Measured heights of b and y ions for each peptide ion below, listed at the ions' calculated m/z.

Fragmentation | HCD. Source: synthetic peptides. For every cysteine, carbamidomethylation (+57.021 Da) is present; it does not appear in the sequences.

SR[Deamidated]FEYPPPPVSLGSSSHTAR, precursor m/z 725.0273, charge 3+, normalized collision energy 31
175.119 = 10 y1;
245.124 = 110 b2;
261.121 = 20 b4++;
391.179 = 10 b6++;
392.193 = 60 b3;
521.235 = 40 b4;
599.812 = 40 y12++;
648.339 = 400 y13++;
658.327 = 10 y6;
684.299 = 20 b5;
696.865 = 360 y14++;
745.392 = 999 y15++;
802.380 = 50 y8;
826.923 = 50 y16++;
915.464 = 10 y9;
1002.496 = 40 y10;
1101.565 = 10 y11;
1198.617 = 50 y12;
1295.670 = 90 y13;
1392.723 = 60 y14

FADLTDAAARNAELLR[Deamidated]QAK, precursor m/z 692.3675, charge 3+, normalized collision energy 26
147.113 = 20 y1;
218.150 = 20 y2;
219.113 = 410 b2;
334.140 = 549 b3;
346.208 = 60 y3;
447.224 = 90 b4;
503.294 = 30 y4;
548.271 = 50 b5;
573.781 = 20 b11++;
600.346 = 30 y10++;
609.299 = 20 b12++;
616.378 = 40 y5;
635.865 = 70 y11++;
663.298 = 20 b6;
671.383 = 110 y12++;
673.820 = 30 b13++;
706.902 = 170 y13++;
729.462 = 50 y6;
730.362 = 10 b14++;
734.336 = 10 b7;
764.416 = 420 y14++;
814.939 = 869 y15++;
858.504 = 30 y7;
871.481 = 270 y16++;
928.995 = 999 y17++;
964.513 = 240 y18++;
964.995 = 250 b18++;
1043.584 = 10 y9

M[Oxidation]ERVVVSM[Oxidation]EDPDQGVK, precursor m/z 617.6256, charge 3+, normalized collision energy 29
147.113 = 90 y1;
216.134 = 20 y4++;
277.085 = 20 b2;
303.203 = 60 y3;
316.165 = 100 b5++;
322.174 = 160 y6++;
365.699 = 100 b6++;
379.688 = 50 y7++;
409.215 = 80 b7++;
431.261 = 110 y4;
482.733 = 20 b8++;
517.727 = 120 y9++;
532.255 = 100 b4;
546.288 = 30 y5;
561.243 = 110 y10++;
604.768 = 20 b10++;
631.323 = 490 b5;
643.341 = 999 y6;
730.392 = 729 b6;
758.368 = 320 y7;
787.896 = 20 y14++;
817.424 = 230 b7;
887.411 = 430 y8;
964.459 = 80 b8;
1034.446 = 80 y9;
1121.478 = 130 y10;
1208.529 = 60 b10

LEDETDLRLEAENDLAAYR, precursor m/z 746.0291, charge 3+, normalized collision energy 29
175.119 = 10 y1;
243.134 = 270 b2;
358.161 = 70 b3;
409.219 = 40 y3;
480.257 = 90 y4;
487.203 = 10 b4;
593.341 = 110 y5;
643.317 = 10 b11++;
708.367 = 50 y6;
710.863 = 30 y12++;
767.405 = 230 y13++;
822.410 = 60 y7;
824.918 = 90 y14++;
875.442 = 210 y15++;
939.963 = 170 y16++;
951.453 = 30 y8;
972.463 = 30 b8;
997.477 = 999 y17++;
1022.490 = 50 y9;
1061.998 = 250 y18++;
1214.590 = 10 b10

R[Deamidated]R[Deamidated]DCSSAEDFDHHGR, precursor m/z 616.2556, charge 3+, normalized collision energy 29
175.119 = 30 y1;
185.103 = 20 y3++;
232.140 = 120 y2;
253.633 = 130 y4++;
315.178 = 20 b2;
369.199 = 130 y3;
384.680 = 110 y6++;
442.194 = 80 y7++;
506.258 = 150 y4;
506.715 = 70 y8++;
542.234 = 120 y9++;
585.750 = 320 y10++;
590.235 = 150 b4;
621.285 = 100 y5;
629.266 = 539 y11++;
709.281 = 330 y12++;
766.795 = 999 y13++;
836.824 = 220 b14++;
845.337 = 30 y14++;
883.381 = 100 y7;
1012.423 = 80 y8;
1083.460 = 30 y9

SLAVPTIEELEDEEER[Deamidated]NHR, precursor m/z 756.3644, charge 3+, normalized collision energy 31
175.119 = 100 y1;
201.123 = 709 b2;
272.160 = 999 b3;
312.178 = 70 y2;
371.229 = 110 b4;
426.221 = 150 y3;
583.306 = 100 y4;
712.349 = 20 y5;
793.340 = 70 y12++;
841.391 = 100 y6;
849.882 = 80 y13++;
900.406 = 30 y14++;
948.932 = 579 y15++;
998.466 = 30 y16++;
1033.985 = 30 y17++;
1085.461 = 90 y8;
1214.503 = 90 y9;
1327.587 = 30 y10;
1456.630 = 30 y11